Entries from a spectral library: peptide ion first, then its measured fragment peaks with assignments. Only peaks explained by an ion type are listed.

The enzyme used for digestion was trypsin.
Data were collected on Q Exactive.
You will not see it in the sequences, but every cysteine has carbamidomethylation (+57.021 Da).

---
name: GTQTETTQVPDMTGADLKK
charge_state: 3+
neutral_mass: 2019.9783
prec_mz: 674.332
mass: [102.055, 129.065, 129.102, 130.086, 141.066, 147.112, 159.076, 185.092, 203.102, 212.102, 213.086, 230.113, 231.096, 269.124, 275.207, 313.149, 331.161, 345.138, 388.290, 503.318, 631.373, 732.422, 863.464, 978.490, 1057.525, 1075.542, 1174.602]
rel: [45, 42, 273, 55, 236, 71, 80, 116, 62, 100, 283, 183, 67, 89, 63, 61, 76, 45, 69, 35, 67, 133, 149, 164, 55, 999, 51]
assignment: ["imm. E", "internal GA", "y1-H2O", "y1-NH3", "b2-H2O", "y1", "b2", "internal PD-CO", "internal TT", "internal TQ-H2O", "internal PD", "internal TQ", "internal TE", "b3-H2O", "y2", "internal TQT-H2O", "internal TQT", "internal TGAD", "y3", "y4", "y6", "y7", "y8", "y9", "y10-H2O", "y10", "y11"]
How sure: confident

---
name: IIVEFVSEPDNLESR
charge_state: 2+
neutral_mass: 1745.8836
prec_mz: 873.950
mass: [175.119, 199.181, 227.176, 229.119, 262.152, 326.245, 342.204, 376.188, 455.289, 489.271, 618.322, 813.376, 830.401, 959.442, 1046.475, 1145.543, 1292.615, 1421.655, 1520.724]
rel: [85, 220, 244, 130, 79, 60, 68, 167, 78, 102, 279, 60, 975, 171, 999, 503, 378, 278, 327]
assignment: ["y1", "a2", "b2", "internal VE", "y2", "b3", "internal IVE", "internal VEF", "b4", "internal IVEF", "y5", "y7-NH3", "y7", "y8", "y9", "y10", "y11", "y12", "y13"]
How sure: confident